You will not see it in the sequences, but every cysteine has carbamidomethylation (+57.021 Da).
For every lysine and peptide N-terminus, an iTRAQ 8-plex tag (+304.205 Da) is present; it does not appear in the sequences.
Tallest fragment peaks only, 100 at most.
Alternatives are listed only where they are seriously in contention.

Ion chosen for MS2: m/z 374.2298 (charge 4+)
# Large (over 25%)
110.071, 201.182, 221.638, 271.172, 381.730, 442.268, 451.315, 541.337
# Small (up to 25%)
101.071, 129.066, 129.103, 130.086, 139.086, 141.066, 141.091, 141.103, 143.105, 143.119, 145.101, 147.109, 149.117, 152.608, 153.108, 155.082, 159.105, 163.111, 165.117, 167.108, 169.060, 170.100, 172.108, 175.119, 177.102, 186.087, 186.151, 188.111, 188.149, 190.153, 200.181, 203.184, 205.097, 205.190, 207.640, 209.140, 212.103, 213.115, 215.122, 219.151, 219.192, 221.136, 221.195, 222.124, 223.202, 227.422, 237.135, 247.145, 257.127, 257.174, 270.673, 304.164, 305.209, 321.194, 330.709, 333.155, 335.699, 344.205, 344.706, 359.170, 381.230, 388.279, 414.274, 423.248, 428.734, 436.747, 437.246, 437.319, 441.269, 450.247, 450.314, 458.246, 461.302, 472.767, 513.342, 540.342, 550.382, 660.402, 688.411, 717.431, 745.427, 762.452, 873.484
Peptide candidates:
1. HVFGQAVK, firm, 99%
Bond coverage: 7 of 7; Observed mass: 1492.890 Da; Stretches of unproven order: none
Fragment annotation:
- b1, 442.268
- b1 2+, 221.638
- y1, 451.315
- b2 2+, 271.172
- b2, 541.337
- imm(H), 110.071
- imm(Q), 101.071
- b5 2+, 437.246
- b3 2+, 344.706
- a1, 414.274
- cleaved tag, 305.209
- b4, 745.427
- int FG, 205.097
- int FGQ, 333.155
- a2, 513.342
- int VF, 247.145
- b3, 688.411
- int GQ, 186.087
- y2, 550.382
- b5, 873.484
- int FG-CO, 177.102
- b6 2+, 472.767
- int VFG, 304.164
- a3, 660.402
- b3-H2O 2+, 335.699
- a4, 717.431
- b5-NH3 2+, 428.734

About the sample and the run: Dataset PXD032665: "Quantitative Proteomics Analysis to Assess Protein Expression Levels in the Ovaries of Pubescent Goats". Material from Capra hircus was analysed. The peptides result from digestion with trypsin. What were the spectra measured on? Q Exactive HF.